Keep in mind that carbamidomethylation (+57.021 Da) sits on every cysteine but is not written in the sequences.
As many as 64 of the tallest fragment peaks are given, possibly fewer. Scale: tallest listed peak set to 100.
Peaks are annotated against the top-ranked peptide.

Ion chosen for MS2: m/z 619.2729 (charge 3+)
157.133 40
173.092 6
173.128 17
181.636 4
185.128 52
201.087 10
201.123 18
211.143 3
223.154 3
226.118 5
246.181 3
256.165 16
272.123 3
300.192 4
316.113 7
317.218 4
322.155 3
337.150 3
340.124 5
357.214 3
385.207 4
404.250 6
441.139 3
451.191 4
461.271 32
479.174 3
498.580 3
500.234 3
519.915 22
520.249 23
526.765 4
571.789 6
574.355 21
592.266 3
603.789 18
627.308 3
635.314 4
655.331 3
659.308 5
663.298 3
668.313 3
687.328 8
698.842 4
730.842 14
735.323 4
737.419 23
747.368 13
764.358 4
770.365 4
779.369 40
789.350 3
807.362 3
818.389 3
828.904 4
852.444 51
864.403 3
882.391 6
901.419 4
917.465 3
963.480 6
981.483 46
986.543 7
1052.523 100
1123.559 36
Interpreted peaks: 603.789 (y9++) | 882.391 (y6) | 571.789 (y9-CH4SO++) | 659.308 (y10-H2O++) | 340.124 (b3-H2O) | 451.191 (y3) | 735.323 (y5) | 322.155 (y2) | 818.389 (y6-CH4SO) | 500.234 (y11+++) | 917.465 (y7-CH4SO) | 668.313 (y10++)
Suggested sequence: ENNYEPQVFFHEM[Oxidation]R (prob. 0.90)
PTMs: oxidation on M13
Formula: C82H114N22O26S
Share of listed intensity explained: 8%
Protein's organism: Saccharomyces cerevisiae
Neutral mass: 1854.797 Da

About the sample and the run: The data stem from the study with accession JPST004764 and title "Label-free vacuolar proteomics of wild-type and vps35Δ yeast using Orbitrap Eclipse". Derived from Saccharomyces cerevisiae. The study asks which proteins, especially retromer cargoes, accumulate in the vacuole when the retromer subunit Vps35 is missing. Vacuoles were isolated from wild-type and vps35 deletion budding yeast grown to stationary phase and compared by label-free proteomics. Sample details: strain: BY4741; material: isolated vacuoles; genotype: vps35 deletion; time: stationary phase. Proteins were subjected to digestion with trypsin. Precursors were fragmented using HCD; instrument: Orbitrap Eclipse.